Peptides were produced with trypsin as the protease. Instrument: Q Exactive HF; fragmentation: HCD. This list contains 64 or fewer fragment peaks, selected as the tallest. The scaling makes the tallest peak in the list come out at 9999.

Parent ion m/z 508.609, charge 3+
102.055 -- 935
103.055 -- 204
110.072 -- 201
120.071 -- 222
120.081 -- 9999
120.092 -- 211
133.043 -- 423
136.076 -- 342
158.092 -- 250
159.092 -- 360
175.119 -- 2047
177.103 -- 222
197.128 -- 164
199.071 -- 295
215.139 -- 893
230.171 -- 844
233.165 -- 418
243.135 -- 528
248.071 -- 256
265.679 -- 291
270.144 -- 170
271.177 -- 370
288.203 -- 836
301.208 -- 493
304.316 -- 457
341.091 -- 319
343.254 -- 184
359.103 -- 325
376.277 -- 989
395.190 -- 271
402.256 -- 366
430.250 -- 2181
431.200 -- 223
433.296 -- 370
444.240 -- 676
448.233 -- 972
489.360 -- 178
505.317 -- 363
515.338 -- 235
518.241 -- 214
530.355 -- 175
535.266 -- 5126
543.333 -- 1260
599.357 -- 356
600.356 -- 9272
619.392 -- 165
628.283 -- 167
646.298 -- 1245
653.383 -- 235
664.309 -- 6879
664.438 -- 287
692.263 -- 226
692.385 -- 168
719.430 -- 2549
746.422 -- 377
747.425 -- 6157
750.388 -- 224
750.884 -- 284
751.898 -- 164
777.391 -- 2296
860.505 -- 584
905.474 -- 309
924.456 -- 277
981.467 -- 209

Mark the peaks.
immonium E = 102.055, immonium F = 120.081, immonium C(cam) = 133.043, y1-NH3 = 158.092, y1 = 175.119, internal EL-CO = 215.139, whole tag = 230.171, internal EL = 243.135, internal SC(+57.02) = 248.071, y2-NH3 = 271.177, y2 = 288.203, b1 = 301.208, a2 = 402.256, b2 = 430.250, y3 = 448.233, a3 = 515.338, y4-NH3 = 518.241, y4 = 535.266, b3 = 543.333, b4 = 600.356, y5-H2O = 646.298, y5 = 664.309, a5 = 719.430, b5 = 747.425, y6 = 777.391, b6 = 860.505, y7 = 924.456

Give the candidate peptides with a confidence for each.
{"(+229.16)-AELGFLESC(+57.02)LR": "99%"}

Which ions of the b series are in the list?
b1, b2, b3, b4, b5 and b6.

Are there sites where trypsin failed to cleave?
Missed sites: 0.